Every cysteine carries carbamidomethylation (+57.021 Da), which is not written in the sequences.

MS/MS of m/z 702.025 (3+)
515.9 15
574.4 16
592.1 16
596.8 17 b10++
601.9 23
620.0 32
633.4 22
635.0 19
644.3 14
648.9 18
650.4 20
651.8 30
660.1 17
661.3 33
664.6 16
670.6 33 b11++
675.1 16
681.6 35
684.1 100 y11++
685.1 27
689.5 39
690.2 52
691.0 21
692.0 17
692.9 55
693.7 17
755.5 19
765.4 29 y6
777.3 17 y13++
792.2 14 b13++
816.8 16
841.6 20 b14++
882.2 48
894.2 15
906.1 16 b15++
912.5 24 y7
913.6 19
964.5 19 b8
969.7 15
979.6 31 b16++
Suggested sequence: KPYYADLLDLFNEVEFK, very strong, 99%
PTMs: none
Formula: C101H146N20O29
Calculated mass: 2103.0565 Da
Intensity explained: 31%
Order not fixed by the main ion series: K1-Y4, A5-D6, D9-L10, N12-E13

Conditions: Proteins were digested with trypsin. These are CID spectra. Expect fragment mass errors of up to 0.5 m/z.